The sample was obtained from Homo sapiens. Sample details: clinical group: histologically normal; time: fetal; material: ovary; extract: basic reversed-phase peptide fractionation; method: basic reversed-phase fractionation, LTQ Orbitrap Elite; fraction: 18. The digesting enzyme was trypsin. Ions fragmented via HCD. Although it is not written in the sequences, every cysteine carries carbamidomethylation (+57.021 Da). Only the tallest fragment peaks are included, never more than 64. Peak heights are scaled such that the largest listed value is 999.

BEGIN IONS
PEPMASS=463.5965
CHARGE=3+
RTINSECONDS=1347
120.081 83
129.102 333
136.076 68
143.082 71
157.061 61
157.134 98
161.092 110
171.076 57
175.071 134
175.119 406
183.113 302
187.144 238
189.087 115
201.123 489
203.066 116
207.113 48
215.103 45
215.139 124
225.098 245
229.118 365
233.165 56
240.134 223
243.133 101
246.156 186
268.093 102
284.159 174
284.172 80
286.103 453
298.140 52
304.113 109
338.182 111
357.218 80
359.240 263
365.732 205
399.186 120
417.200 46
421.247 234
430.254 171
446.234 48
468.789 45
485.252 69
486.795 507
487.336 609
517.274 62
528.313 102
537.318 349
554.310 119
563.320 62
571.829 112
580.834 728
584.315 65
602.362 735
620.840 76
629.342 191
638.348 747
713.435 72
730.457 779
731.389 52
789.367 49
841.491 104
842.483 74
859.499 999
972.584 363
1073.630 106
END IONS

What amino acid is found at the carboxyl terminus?
R, arginine.

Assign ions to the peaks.
175.119 → y1 +R
246.156 → y2 +A
359.240 → y3 +L
487.336 → y4 +K
602.362 → y5 +D
730.457 → y6 +K
365.732 → y6^2
859.499 → y7 +E
430.254 → y7^2
972.584 → y8 +L
486.795 → y8^2
1073.630 → y9 +T
537.318 → y9^2
580.834 → y10^2 +S
638.348 → y11^2 +D
229.118 → b2 +LD
417.200 → b4 +ST
713.435 → y6-NH3
357.218 → y6-NH3^2
841.491 → y7-H2O
421.247 → y7-H2O^2
528.313 → y9-H2O^2
571.829 → y10-H2O^2
629.342 → y11-H2O^2
298.140 → b3-H2O
399.186 → b4-H2O
201.123 → a2
161.092 → internal ST-CO
171.076 → internal ST-H2O
175.071 → internal DS-CO
187.144 → internal TL-CO
189.087 → internal ST
203.066 → internal DS
215.139 → internal TL
243.133 → internal LE
286.103 → internal DST-H2O
304.113 → internal DST

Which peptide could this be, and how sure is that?
LDSTLEKDKLAR, very strong

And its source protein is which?
Mitochondrial inner membrane m-AAA protease component AFG3L2 (AFG3L2, Q9Y4W6), residues 496 to 507.

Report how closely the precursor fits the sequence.
Theory gives m/z 463.5963; the error is then +0.4 ppm.